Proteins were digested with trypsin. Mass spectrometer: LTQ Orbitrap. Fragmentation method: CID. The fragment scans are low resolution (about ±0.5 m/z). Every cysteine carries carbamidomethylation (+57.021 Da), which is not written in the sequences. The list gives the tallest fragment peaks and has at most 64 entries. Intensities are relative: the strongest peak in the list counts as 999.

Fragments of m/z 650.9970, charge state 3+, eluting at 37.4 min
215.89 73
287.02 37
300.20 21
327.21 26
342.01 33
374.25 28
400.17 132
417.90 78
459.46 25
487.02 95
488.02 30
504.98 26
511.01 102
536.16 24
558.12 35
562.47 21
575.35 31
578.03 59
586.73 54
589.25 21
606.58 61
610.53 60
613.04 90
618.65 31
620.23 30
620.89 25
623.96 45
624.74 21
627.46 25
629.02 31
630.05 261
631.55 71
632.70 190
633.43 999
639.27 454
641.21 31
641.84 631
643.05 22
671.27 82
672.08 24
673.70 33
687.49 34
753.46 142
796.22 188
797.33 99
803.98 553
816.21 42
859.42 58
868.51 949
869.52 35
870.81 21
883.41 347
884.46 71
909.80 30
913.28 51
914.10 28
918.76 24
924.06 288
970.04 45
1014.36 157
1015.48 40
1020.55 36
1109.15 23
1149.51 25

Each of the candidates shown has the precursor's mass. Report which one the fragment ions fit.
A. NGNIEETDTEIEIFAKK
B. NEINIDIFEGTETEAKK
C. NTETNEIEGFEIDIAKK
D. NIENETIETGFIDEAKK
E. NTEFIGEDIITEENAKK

C fits best. For the b and y ions, the match counts are 2 for A, 1 for B, 13 for C, 2 for D and 6 for E.

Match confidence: 0.99
Peak assignments: 327.21 = b_3-H2O, 459.46 = y_4, 511.01 = y_9^2, 575.35 = y_10^2, 613.04 = y_16^3, 632.70 = b_11^2, 671.27 = b_6-H2O, 672.08 = b_6-H2O isotope, 753.46 = y_13^2, 803.98 = y_14^2, 868.51 = y_15^2, 1020.55 = y_9, 1149.51 = y_10